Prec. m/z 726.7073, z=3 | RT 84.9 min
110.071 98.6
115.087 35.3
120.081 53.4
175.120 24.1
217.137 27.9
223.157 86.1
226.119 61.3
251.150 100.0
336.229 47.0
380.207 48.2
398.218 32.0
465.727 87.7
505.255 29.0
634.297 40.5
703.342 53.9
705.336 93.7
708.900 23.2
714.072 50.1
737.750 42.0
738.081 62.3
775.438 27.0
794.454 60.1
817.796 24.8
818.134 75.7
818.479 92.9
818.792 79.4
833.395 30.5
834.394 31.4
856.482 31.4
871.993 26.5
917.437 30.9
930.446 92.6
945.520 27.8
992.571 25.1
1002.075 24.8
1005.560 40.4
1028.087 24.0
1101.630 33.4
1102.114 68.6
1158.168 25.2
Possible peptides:
#1 MLPMAISFITGVVDPAEVC[Carbamidomethyl]K (0.60)
Matched peaks: immonium F at 120.08, a2 at 217.14, y6 at 703.34, y8 at 917.44
Probably co-isolated: HIFPPNLERPTLAVVGFIHALGAIMPQAEMQAR, 5+, precursor 725.79. Ions: y1 at 175.12, b2 at 251.15, b3 at 398.22, y4 at 505.26, y5 at 634.30, y6 at 705.34, y7 at 833.40, y8 at 930.45

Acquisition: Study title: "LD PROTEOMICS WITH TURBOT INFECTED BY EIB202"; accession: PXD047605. Sampled organism(s): Scophthalmus maximus. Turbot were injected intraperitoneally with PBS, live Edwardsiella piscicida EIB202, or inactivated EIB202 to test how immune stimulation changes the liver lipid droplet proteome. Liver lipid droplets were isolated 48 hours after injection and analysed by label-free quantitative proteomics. Sample details: material: liver lipid droplets; time: 48 hours post-injection; treatment: PBS injection (control). enzyme=trypsin. Instrument = Q Exactive HF; fragmentation = HCD.